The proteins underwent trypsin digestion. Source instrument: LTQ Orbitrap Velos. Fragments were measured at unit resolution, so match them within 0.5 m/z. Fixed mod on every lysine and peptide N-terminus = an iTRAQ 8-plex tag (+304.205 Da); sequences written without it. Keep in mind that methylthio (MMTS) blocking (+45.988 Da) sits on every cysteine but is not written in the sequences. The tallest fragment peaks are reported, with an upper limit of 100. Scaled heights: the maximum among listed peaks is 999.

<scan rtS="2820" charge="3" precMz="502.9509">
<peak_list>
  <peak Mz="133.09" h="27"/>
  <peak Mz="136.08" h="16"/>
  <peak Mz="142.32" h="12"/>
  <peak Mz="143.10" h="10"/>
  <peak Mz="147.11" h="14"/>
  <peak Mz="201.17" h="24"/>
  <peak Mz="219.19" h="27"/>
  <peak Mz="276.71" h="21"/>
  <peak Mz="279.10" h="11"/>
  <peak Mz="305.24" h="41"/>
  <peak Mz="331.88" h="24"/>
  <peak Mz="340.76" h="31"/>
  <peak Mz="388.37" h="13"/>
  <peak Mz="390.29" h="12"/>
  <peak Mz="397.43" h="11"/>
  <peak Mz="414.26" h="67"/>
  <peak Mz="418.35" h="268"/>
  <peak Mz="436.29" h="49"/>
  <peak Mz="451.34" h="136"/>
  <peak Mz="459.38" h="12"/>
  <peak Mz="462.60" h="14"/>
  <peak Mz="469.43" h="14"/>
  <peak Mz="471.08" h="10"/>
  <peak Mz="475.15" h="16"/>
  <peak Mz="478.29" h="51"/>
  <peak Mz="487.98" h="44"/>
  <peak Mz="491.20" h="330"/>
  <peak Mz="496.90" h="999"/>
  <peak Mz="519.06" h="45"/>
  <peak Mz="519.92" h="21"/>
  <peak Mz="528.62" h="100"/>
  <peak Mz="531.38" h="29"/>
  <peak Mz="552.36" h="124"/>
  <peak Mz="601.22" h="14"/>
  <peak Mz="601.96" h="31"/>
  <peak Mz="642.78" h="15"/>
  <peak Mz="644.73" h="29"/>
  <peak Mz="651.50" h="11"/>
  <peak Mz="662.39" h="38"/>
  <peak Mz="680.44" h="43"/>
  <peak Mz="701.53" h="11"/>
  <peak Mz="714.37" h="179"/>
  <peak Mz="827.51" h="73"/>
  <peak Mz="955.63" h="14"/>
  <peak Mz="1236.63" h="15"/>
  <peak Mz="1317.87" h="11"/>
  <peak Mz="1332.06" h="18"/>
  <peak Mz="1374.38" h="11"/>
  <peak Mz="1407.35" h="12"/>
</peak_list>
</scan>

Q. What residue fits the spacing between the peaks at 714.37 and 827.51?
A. The spacing of 113.14 matches leucine or isoleucine (L/I), whose residue mass is 113.08.

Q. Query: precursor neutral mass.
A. The expression (m/z − 1.00728) × 3 evaluates to 1505.831 Da.

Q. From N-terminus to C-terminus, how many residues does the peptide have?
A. Number of residues: 7.

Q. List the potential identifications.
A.
- MYDIQTK	fairly high

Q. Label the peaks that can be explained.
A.
p-H2O^3	496.90
b3	714.37
y1	451.34
y2	552.36
b6^2	528.62
b4	827.51
b4^2	414.26
b5^2	478.29
b1	436.29
y3	680.44
y3-H2O	662.39
y3^2	340.76
y2^2	276.71
immonium Y	136.08

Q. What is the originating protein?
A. 60S ribosomal protein L23A (RPL23A_0, A0A438G1Q0), residues 143 to 149 (shared; other genes: 5).

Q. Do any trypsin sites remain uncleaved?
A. No missed cleavages.

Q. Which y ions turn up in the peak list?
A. y1, y2 and y3.